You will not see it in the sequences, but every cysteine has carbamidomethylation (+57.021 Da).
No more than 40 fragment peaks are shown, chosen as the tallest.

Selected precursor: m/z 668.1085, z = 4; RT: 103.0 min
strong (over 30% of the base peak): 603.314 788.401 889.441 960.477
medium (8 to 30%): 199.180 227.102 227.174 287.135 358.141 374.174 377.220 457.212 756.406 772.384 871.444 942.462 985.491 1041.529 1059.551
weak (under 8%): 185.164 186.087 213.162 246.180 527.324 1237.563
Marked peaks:
y2 +VK 246.180
y3 +M 377.220
y5 +PE 603.314
y7 +GQ 788.401
y8 +T 889.441
y9 +A 960.477
y10 +V 1059.551
b3 +TAN 287.135
b7 772.384
b8 +V 871.444
b9 +N 985.491
b14^2 756.406
y9-H2O 942.462
y10-H2O 1041.529
AN internal 186.087
IL-CO internal 199.180
PE internal 227.102
IL internal 227.174
PEM internal 358.141
PEMV internal 457.212
Suggested sequence: TANLDKEVNKGDILVVATGQPEMVK (0.99)
Modified residues: none | Formula: C115H197N31O39S | Calculated mass: 2668.4106 Da | Precursor error: -2.1 ppm | Share of listed intensity explained: 93% | Precursor neutral mass: 2668.405 Da | Residues the ladder does not order: T1-N3, L4-E7, K10-L14, G19-Q20, P21-E22, V24-K25

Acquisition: The protease used was trypsin. Data acquired on Q Exactive Plus.